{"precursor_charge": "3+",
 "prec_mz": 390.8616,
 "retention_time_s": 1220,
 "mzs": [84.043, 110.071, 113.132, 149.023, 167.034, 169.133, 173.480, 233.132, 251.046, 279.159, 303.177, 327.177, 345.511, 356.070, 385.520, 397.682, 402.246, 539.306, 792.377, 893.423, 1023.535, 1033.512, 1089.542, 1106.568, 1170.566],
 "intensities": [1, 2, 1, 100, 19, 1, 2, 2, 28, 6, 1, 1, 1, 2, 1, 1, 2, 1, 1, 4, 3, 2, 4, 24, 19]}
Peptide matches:
1) M(+15.99)LQENHQRV - fairly confident, 90%
PTMs: oxidation on M1
Elemental formula: C47H79N17O16S
Calculated monoisotopic mass: 1169.5611 Da
Error: +1.6 ppm
Share of listed intensity explained: 15%
Bond coverage: 4 of 8
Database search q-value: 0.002
Measured neutral mass: 1169.563 Da
Residues the ladder does not order: L2-E4, Q7-V9
Peak identities:
84.043	imm E-H2O
110.071	imm H
233.132	a2
327.177	y5++
402.246	y3
539.306	y4
893.423	y7-NH3
1023.535	y8
1170.566	parent

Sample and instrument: The origin of the sample is Homo sapiens. Sample details: run type: fraction series; strain: SK-N-MC expressing HLA-A*02:01; material: cells; health: Ewing sarcoma; treatment: untreated; extract: HLA class I peptides (bb7.2 immunoprecipitation); fraction: 10. Which protease was used? None; the peptides were measured undigested. Instrument of acquisition: Orbitrap Fusion.